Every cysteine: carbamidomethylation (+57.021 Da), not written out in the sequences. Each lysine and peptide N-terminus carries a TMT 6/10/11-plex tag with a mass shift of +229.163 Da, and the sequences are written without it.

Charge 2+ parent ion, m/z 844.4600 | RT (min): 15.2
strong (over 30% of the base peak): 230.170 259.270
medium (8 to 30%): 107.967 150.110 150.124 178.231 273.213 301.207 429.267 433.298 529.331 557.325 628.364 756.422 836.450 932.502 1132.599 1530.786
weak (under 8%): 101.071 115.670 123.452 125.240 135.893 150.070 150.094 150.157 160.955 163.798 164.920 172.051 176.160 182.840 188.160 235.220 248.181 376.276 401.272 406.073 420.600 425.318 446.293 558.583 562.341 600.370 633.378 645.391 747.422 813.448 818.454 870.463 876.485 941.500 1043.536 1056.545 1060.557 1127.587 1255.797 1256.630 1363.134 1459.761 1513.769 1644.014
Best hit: AQQAQGGANAEGK, 0.99
Formula: C64[13C]8H120N20[15N]2O24 | Precursor mass error: -0.0 ppm | Cleavages seen: 12 of 12 | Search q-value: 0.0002 | Taxon: Bacillus subtilis | Neutral mass: 1686.905 Da
Peaks accounted for:
y1	376.28
y2	433.30
y3	562.34
y4	633.38
y5	747.42
y6	818.45
y8	932.50
y9	1060.56
b1	301.21
b2	429.27
b3	557.33
b4	628.36
b5	756.42
b6	813.45
b7	870.46
b8	941.50
y9-17	1043.54
a1	273.21
a2	401.27
a3	529.33
a4	600.37
Q immonium	101.07
intact tag	230.17

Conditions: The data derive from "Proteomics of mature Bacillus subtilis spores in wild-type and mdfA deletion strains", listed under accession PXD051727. The sample is from Bacillus subtilis PY79. Recorded for this sample: strain: PY79; material: mature spores; extract: high pH reversed-phase peptide fraction; fraction: 2. The protein sample was treated with trypsin for digestion. Instrument for these spectra: Orbitrap Fusion.